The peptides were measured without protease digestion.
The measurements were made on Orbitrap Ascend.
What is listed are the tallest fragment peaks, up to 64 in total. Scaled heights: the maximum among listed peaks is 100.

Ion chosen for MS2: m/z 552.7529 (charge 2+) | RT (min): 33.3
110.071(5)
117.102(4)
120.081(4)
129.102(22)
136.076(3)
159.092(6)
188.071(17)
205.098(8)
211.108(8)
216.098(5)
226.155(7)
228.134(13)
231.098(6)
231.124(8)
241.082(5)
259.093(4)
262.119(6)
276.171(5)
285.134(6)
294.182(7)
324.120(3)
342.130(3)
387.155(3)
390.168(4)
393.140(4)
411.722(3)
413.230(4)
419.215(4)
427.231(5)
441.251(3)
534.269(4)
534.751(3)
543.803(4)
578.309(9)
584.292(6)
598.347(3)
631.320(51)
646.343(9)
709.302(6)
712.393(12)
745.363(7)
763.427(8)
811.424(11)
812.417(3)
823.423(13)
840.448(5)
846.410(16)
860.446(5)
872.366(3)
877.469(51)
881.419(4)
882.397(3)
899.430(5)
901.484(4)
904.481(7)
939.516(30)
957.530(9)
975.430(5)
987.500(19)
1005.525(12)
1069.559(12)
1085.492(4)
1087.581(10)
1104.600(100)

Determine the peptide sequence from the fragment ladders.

The precursor is at m/z 552.7529, its charge is 2+, and its neutral mass is 1103.491 Da.

Here is the y series, read from the C-terminus and starting from water plus a proton (19.018):
y1 205.098: +186.080 = W
y2 262.119: +57.021 = G
y(n) 534.269: +272.150 = a gap that this step does not resolve
y(n) 631.320: +97.051 = P
y(n) 745.363: +114.043 = N
y(n) 846.410: +101.047 = T
MH+ minus the last y ion: 258.09 = a gap consistent with E + E

Reading, N- to C-terminus: {258.09}TNP{272.150}GW (unresolved stretches are given as masses).

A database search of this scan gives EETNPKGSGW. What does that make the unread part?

Gap 258.09 -> EE (258.085)
Gap 272.150 -> KGS (272.148)
Calculated mass 1103.488 Da; observed 1103.491 Da.

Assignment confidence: 0.99
Ion assignments: 159.092 [imm(W)], 205.098 [y1], 231.098 [a2], 241.082 [b2-H2O], 259.093 [b2], 262.119 [y2], 342.130 [b3-H2O], 534.269 [y5], 631.320 [y6], 745.363 [y7], 846.410 [y8], 882.397 [b9-H2O]
Likely also present: VQNGKHFKF [z=2] - 228.134 [b2], 294.182 [y2], 441.251 [y3], 578.309 [y4], 763.427 [y6], 811.424 [b7], 877.469 [y7], 939.516 [b8], 1005.525 [y8]